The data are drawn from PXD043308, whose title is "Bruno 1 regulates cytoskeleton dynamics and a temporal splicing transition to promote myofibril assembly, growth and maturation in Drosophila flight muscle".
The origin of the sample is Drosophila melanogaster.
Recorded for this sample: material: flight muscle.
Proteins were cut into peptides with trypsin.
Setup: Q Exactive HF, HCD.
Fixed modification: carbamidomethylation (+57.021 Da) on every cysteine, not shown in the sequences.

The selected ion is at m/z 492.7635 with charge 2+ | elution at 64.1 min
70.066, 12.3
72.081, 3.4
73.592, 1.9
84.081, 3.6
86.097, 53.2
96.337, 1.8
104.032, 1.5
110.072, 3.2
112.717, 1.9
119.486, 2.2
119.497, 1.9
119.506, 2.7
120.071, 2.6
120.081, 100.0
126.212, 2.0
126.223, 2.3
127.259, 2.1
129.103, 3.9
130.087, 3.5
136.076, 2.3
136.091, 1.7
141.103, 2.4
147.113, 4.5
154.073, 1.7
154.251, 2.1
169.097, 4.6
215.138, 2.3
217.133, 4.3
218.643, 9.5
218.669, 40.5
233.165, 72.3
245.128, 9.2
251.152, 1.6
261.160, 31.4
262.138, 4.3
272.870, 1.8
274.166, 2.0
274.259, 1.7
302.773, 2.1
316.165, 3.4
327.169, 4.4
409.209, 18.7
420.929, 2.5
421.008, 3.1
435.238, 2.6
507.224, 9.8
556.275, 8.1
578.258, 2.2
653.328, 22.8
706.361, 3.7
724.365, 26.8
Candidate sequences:
1) FLAPFFDK (confidence 99%)
Modifications: none
Elemental formula: C51H69N9O11
Monoisotopic mass: 983.5117 Da
Error: +0.8 ppm
Explained intensity: 79%
Cleavages seen: 6 of 7
From protein: Bent, isoform F (bt, D1YSG0)
Measured neutral mass: 983.512 Da
Stretches of unproven order: F1-L2
Peaks accounted for: 70.07 imm(P), 84.08 imm(K-NH3), 86.10 imm(L/I), 120.08 imm(F), 129.10 y1-H2O, 130.09 y1-NH3, 141.10 internal AP-CO, 147.11 y1, 169.10 internal AP, 217.13 internal PF-CO, 233.17 a2, 245.13 internal PF, 261.16 b2, 262.14 y2, 316.17 internal APF, 327.17 y5++, 409.21 y3, 507.22 internal PFFD, 556.28 y4, 653.33 y5, 706.36 y6-H2O, 724.37 y6